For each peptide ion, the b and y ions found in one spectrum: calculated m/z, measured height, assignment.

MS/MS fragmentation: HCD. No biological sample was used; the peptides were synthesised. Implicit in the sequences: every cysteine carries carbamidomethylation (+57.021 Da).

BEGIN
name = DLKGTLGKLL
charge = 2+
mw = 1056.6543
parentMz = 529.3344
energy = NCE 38
|peak_mz|RelativeIntensity %|Ion|
|:---|:---|:---|
|132.102|39|y1|
|229.118|25|b2|
|245.186|100|y2|
|357.213|8|b3|
|373.281|24|y3|
|414.235|34|b4|
|415.279|54|y8^2+|
|430.302|32|y4|
|463.787|24|b9^2+|
|471.821|9|y9^2+|
|515.282|30|b5|
|543.386|16|y5|
|628.366|32|b6|
|644.434|7|y6|
|685.388|28|b7|
|701.456|38|y7|
|813.483|35|b8|
|829.551|23|y8|
|926.567|3|b9|
END

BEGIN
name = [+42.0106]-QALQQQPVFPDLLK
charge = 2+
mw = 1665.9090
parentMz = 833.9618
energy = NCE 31
|peak_mz|RelativeIntensity %|Ion|
|:---|:---|:---|
|147.113|8|y1|
|242.114|96|b2|
|260.197|7|y2|
|355.198|48|b3|
|373.281|8|y3|
|464.779|4|y8^2+|
|483.256|9|b4|
|488.308|3|y4|
|585.361|72|y5|
|611.315|13|b5|
|656.867|1|y11^2+|
|732.429|29|y6|
|739.373|17|b6|
|831.497|4|y7|
|836.426|1|b7|
|928.550|100|y8|
|1056.609|9|y9|
|1184.667|12|y10|
|1312.726|9|y11|
|1425.810|2|y12|
|1496.847|2|y13|
END

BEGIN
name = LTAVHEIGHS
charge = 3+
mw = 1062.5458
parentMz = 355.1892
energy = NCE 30
|peak_mz|RelativeIntensity %|Ion|
|:---|:---|:---|
|106.050|6|y1|
|215.139|8|b2|
|243.109|23|y2|
|300.130|21|y3|
|326.177|1|b6^2+|
|340.162|100|y6^2+|
|389.696|26|y7^2+|
|413.214|28|y4|
|425.214|16|y8^2+|
|475.738|20|y9^2+|
|542.257|27|y5|
|651.346|3|b6|
|679.316|33|y6|
|778.384|9|y7|
END

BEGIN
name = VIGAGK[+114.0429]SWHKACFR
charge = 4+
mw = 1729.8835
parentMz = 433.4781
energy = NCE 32
|peak_mz|RelativeIntensity %|Ion|
|:---|:---|:---|
|175.119|11|y1|
|213.160|18|b2|
|322.187|7|y2|
|341.179|13|y5^2+|
|409.708|48|y6^2+|
|445.224|30|y9^3+|
|464.231|9|y10^3+|
|482.218|23|y3|
|487.910|37|y11^3+|
|502.748|14|y7^2+|
|506.918|15|y12^3+|
|544.612|2|y13^3+|
|546.264|69|y8^2+|
|553.255|85|y4|
|667.333|78|y9^2+|
|681.350|73|y5|
|695.844|100|y10^2+|
|731.362|34|y11^2+|
|759.873|66|y12^2+|
|818.409|39|y6|
|1004.488|16|y7|
|1091.520|20|y8|
END

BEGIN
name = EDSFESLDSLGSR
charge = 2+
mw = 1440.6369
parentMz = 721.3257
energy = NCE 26
|peak_mz|RelativeIntensity %|Ion|
|:---|:---|:---|
|175.119|7|y1|
|245.077|13|b2|
|262.151|6|y2|
|319.172|27|y3|
|332.109|13|b3|
|432.257|8|y4|
|479.177|7|b4|
|519.289|25|y5|
|555.775|4|y10^2+|
|599.291|2|y11^2+|
|608.220|8|b5|
|634.315|54|y6|
|695.252|5|b6|
|747.400|35|y7|
|808.336|2|b7|
|834.432|100|y8|
|963.474|65|y9|
|1110.543|19|y10|
|1197.575|18|y11|
END

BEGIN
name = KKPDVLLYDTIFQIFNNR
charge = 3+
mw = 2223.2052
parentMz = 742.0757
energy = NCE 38
|peak_mz|RelativeIntensity %|Ion|
|:---|:---|:---|
|129.102|41|b2^2+|
|175.119|24|y1|
|257.197|14|b2|
|289.162|7|y2|
|341.218|6|b6^2+|
|403.205|23|y3|
|550.273|73|y4|
|568.345|10|b5|
|587.329|5|b10^2+|
|663.357|74|y5|
|681.429|21|b6|
|791.416|60|y6|
|794.513|21|b7|
|938.484|100|y7|
|957.577|8|b8|
|1051.568|14|y8|
|1152.616|8|y9|
|1173.651|13|b10|
|1267.643|8|y10|
|1286.735|11|b11|
|1430.706|4|y11|
END

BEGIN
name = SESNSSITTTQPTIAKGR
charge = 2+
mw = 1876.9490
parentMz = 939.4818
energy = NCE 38
|peak_mz|RelativeIntensity %|Ion|
|:---|:---|:---|
|175.119|8|y1|
|217.082|25|b2|
|232.140|17|y2|
|304.114|9|b3|
|360.235|11|y3|
|418.157|6|b4|
|431.272|27|y4|
|505.189|6|b5|
|544.357|6|y5|
|592.221|1|b6|
|645.404|4|y6|
|705.305|1|b7|
|742.457|92|y7|
|870.516|28|y8|
|971.563|38|y9|
|1072.611|47|y10|
|1173.659|100|y11|
|1286.743|25|y12|
|1373.775|20|y13|
|1460.807|8|y14|
END

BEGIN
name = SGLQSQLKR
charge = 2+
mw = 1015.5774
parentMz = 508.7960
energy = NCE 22
|peak_mz|RelativeIntensity %|Ion|
|:---|:---|:---|
|175.119|43|y1|
|258.145|36|b3|
|303.214|17|y2|
|380.227|49|y6^2+|
|386.203|27|b4|
|416.298|18|y3|
|436.769|76|y7^2+|
|465.280|30|y8^2+|
|544.357|18|y4|
|601.294|14|b6|
|631.389|100|y5|
|714.378|23|b7|
|759.447|70|y6|
|842.473|15|b8|
END

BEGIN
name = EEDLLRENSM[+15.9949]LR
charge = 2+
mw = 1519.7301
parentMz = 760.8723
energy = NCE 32
|peak_mz|RelativeIntensity %|Ion|
|:---|:---|:---|
|175.119|83|y1|
|259.092|11|b2|
|288.203|15|y2|
|374.119|28|b3|
|435.238|4|y3|
|487.203|15|b4|
|522.270|4|y4|
|574.316|100|y9^2+|
|631.830|38|y10^2+|
|636.313|15|y5|
|696.351|34|y11^2+|
|756.389|13|b6|
|765.356|17|y6|
|885.431|13|b7|
|999.474|11|b8|
|1086.506|11|b9|
|1233.542|6|b10|
|1346.626|6|b11|
END

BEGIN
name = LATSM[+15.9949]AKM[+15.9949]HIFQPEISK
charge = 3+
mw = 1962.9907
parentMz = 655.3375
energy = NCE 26
|peak_mz|RelativeIntensity %|Ion|
|:---|:---|:---|
|147.113|14|y1|
|185.128|29|b2|
|234.145|29|y2|
|502.239|43|b9^2+|
|558.781|57|b10^2+|
|573.324|43|y5|
|623.318|29|y10^2+|
|696.344|14|b12^2+|
|839.918|43|y14^2+|
|848.451|86|y7|
|890.442|100|y15^2+|
|925.961|29|y16^2+|
|961.535|14|y8|
END